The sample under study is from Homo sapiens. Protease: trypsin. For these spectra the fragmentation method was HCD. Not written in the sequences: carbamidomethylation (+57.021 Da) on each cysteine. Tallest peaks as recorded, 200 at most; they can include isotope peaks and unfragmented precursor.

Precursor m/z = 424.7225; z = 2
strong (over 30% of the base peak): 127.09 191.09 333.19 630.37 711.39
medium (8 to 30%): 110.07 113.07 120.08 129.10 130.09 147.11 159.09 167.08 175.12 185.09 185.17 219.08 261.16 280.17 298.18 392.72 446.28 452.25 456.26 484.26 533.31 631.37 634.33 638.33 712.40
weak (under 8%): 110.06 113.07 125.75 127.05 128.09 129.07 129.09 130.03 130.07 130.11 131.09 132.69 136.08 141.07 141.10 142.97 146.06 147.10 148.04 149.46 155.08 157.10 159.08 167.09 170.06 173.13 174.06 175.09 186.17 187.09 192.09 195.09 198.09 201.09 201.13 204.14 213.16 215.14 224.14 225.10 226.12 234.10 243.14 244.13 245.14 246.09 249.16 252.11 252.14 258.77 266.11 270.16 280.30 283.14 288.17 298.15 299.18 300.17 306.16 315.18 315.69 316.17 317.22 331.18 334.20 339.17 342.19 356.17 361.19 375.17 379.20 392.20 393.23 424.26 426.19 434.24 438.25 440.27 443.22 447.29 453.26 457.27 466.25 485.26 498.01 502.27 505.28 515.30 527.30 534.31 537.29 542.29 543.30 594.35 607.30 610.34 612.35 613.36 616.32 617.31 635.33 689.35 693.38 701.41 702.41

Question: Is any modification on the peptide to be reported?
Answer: Yes: oxidation on M1.

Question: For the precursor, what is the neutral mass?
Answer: M = (m/z − 1.00728) × 2 = 847.430 Da.

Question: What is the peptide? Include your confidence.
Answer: M[+15.9949]APSLWK (high)

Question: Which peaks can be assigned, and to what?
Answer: 191.09 a2, 630.37 y5, 333.19 y2, 147.11 y1, 129.10 y1-18, 631.37 y5 M+1, 159.09 immonium W, 219.08 b2, 533.31 y4, 130.09 y1-17, 392.72 parent-64^2, 452.25 b5-64, 638.33 b6-64, 484.26 internal PSLW, 167.08 internal PS-18, 185.09 internal PS, 446.28 y3, 612.35 y5-18, 192.09 a2 M+1, 315.18 y2-18, 701.41 y6, 334.20 y2 M+1, 155.08 b2-64, 393.23 parent-64^2 M+1, 702.41 y6 M+1, 316.17 y2-17, 300.17 internal LW, 534.31 y4 M+1, 157.10 internal PS-28, 173.13 internal SL-28, 339.17 b4-64, 252.14 b3-64, 201.13 internal SL, 447.29 y3 M+1, 453.26 b5-64 M+1, 515.30 y4-18, 613.36 y5-18 M+1, 485.26 internal PSLW M+1, 131.09 y1-17 M+1